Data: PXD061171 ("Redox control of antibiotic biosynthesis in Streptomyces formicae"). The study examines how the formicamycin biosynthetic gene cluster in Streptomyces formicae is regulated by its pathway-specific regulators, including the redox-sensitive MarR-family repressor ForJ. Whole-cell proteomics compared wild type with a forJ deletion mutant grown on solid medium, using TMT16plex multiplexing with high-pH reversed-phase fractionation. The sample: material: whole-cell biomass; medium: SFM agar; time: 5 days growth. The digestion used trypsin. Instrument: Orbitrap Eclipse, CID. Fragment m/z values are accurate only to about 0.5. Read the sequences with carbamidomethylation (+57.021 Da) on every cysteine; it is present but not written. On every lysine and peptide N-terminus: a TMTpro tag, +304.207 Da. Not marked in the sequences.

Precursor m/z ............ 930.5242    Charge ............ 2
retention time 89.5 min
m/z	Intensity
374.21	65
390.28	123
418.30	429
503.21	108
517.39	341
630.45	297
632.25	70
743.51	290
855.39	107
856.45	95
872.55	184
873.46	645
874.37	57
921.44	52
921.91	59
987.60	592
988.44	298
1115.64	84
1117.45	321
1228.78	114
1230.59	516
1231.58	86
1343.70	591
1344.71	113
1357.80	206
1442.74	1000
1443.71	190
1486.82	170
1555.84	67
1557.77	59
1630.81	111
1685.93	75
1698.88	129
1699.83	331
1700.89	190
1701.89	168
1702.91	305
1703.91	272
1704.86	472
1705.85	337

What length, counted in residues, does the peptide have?
The peptide is 13 residues long.

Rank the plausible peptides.
IVILEDQLEEAQR, probability 99%

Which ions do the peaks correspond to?
y(3) = 374.21, a(1) = 390.28, b(1) = 418.30, y(4) = 503.21, b(2) = 517.39, b(3) = 630.45, y(5) = 632.25, b(4) = 743.51, y(7)-H2O = 855.39, b(5) = 872.55, y(7) = 873.46, y(7) isotope = 874.37, parent-H2O++ = 921.44, b(6) = 987.60, y(8) = 988.44, b(7) = 1115.64, y(9) = 1117.45, b(8) = 1228.78, y(10) = 1230.59, y(10) isotope = 1231.58, y(11) = 1343.70, y(11) isotope = 1344.71, b(9) = 1357.80, y(12) = 1442.74, y(12) isotope = 1443.71, b(10) = 1486.82, b(11) = 1557.77, b(12) = 1685.93